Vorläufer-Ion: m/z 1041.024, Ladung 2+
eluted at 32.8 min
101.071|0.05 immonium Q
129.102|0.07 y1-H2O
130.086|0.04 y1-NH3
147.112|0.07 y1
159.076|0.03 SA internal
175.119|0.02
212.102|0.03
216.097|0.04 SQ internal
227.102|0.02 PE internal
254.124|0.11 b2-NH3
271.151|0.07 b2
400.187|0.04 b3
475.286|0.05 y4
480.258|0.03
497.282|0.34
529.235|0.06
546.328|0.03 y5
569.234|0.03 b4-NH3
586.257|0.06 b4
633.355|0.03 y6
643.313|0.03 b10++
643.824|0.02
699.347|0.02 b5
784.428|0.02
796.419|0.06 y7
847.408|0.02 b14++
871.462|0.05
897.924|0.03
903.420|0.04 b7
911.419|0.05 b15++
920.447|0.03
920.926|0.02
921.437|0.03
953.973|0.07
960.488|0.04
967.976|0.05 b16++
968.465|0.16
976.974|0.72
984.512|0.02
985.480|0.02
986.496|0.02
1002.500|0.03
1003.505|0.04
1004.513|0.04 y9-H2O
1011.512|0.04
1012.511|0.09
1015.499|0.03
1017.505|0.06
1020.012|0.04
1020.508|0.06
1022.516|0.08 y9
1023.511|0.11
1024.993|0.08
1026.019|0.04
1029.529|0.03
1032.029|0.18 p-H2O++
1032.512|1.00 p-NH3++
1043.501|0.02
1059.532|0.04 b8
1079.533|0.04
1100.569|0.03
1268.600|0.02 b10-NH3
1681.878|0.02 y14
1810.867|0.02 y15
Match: NREE[Carbamidomethyl]LGFRPEYSASQLK - 0.65; alternatively NRE[Carbamidomethyl]ELGFRPEYSASQLK - 0.05; alternatively other - 0.30

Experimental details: Taxon: Homo sapiens. The sample: strain: HEK293T; material: nuclear extract pull-down; extract: mononucleosome pull-down, in-gel digest; bait: H2AK119ub1 mononucleosome and unmodified H2A mononucleosome mixed. The peptides result from digestion with trypsin. Instrument = Q Exactive; fragmentation = HCD.